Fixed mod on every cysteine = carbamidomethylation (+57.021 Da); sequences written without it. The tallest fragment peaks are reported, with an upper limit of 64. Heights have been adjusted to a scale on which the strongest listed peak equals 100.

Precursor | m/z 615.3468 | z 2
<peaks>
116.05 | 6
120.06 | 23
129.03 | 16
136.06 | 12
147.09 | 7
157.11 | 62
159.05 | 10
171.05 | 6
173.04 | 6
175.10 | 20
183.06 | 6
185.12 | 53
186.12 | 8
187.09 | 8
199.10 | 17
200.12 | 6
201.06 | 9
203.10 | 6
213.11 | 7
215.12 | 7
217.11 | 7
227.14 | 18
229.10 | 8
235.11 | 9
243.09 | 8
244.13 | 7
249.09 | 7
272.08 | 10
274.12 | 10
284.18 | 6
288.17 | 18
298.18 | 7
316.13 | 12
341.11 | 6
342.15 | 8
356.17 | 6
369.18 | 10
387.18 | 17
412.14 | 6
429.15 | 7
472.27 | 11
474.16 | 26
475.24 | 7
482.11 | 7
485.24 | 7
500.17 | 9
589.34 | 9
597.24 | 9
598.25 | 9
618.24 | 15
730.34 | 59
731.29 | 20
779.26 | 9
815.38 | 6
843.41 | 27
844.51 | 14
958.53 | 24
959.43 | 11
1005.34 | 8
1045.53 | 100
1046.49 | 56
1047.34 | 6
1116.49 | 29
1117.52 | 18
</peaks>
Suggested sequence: LASDLLE(+14.02)WIR (probable, 90%)
Mods: methylation on E7
Formula: C57H92N14O16
Calculated mass: 1228.6816 Da
Precursor error: -2.1 ppm
Backbone bonds with an ion: 8 of 9
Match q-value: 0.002
Neutral mass: 1228.679 Da
Residues whose order the peaks leave open: L6-E7
Fragment ions:
- 157.11: a2
- 159.05: imm(W)
- 175.10: y1
- 185.12: b2
- 272.08: b3
- 288.17: y2
- 369.18: b4-H2O
- 387.18: b4
- 472.27: a5
- 474.16: y3
- 475.24: y3 13C
- 482.11: b5-H2O
- 500.17: b5
- 730.34: y5
- 731.29: y5 13C
- 843.41: y6
- 844.51: y6 13C
- 958.53: y7
- 959.43: y7 13C
- 1045.53: y8
- 1046.49: y8 13C
- 1116.49: y9
- 1117.52: y9 13C

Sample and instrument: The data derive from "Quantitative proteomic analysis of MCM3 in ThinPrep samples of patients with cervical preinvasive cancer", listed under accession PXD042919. The biological source of the sample is Homo sapiens. Pilot clinical proteomics study testing whether proteins measured in residual ThinPrep cervical cytology samples (notably MCM3 and EVPL) can discriminate women with no lesion (NILM), ASC-US and low-grade lesion or worse (≥LSIL). These runs are the label-free DDA shotgun analyses of individual patient ThinPrep samples, measured in monthly batches on two Orbitrap instruments; targeted PRM was used for quantification. Experimental condition: material: cervical cytology cells (ThinPrep liquid-based sample); method: Orbitrap Fusion Lumos, DDA. For digestion, trypsin was used. MS2 resolution: low (0.5 m/z tolerance).